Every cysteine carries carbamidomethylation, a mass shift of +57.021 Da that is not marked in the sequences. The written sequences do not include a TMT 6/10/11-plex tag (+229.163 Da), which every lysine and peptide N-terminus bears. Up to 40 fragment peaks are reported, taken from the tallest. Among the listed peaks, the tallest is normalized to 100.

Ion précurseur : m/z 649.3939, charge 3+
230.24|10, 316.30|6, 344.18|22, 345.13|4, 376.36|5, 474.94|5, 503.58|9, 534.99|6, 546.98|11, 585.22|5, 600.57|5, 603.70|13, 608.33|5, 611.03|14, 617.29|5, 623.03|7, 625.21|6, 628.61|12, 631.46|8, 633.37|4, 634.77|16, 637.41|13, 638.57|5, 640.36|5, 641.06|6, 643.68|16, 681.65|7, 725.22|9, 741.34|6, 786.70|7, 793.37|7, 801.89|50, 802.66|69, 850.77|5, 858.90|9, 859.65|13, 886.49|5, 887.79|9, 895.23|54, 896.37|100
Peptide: NPGSGVLSGGGTKK, probability 99%
PTMs: only the fixed ones; Elemental formula: C76[13C]12H151N20[15N]3O25; Cleavages seen: 8 of 13
Peak assignments: 316.30: a1; 344.18: b1; 376.36: y1; 474.94: y5 2+; 503.58: y6 2+; 546.98: y7 2+; 585.22: b4; 603.70: y8 2+; 643.68: p-H2O 3+; 681.65: y10 2+; 725.22: y11 2+; 741.34: b6; 801.89: y13 2+

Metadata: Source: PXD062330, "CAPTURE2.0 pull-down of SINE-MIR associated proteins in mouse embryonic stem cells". Sampled organism(s): Mus musculus. Proteins were subjected to digestion with trypsin. Instrument = Orbitrap Eclipse; fragmentation = CID. Fragments were measured at unit resolution, so match them within 0.5 m/z.